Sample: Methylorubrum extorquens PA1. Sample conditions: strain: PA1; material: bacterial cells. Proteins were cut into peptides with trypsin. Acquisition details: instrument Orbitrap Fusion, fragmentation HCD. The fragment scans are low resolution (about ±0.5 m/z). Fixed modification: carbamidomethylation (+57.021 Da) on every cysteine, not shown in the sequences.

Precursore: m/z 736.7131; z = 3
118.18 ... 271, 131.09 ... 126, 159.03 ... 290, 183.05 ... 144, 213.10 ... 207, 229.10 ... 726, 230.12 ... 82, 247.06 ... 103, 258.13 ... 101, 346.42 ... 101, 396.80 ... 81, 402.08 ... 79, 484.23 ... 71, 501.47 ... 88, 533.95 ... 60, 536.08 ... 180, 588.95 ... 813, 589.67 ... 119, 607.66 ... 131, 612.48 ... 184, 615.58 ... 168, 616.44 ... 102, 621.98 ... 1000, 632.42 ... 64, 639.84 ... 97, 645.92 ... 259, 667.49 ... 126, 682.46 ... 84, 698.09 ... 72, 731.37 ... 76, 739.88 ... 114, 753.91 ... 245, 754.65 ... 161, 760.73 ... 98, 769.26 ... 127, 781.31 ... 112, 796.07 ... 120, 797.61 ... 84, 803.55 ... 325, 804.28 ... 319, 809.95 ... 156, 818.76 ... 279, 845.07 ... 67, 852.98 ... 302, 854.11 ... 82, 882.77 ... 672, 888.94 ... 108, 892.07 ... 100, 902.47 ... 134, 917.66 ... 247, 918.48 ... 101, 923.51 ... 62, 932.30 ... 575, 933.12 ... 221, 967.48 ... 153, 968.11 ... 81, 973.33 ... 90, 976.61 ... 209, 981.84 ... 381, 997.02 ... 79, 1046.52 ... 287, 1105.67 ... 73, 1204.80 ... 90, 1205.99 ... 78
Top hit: SAVNEAWGKKPACHVQVVEV (near certain, 99%)
Modified residues: only the fixed ones; Molecular formula: C97H154N28O29S; Share of listed intensity explained: 38%; Cleavages seen: 7 of 19; Observed mass: 2207.117 Da
Fragment matches: y1 118.18; y2 247.06; y3 346.42; b3 258.13; b5 501.47; b14^2 769.26; b16^2 882.77; b16^3 588.95; b17^2 932.30; b17^3 621.98; b18^2 981.84; b19^2 1046.52; b5-NH3 484.23; a2 131.09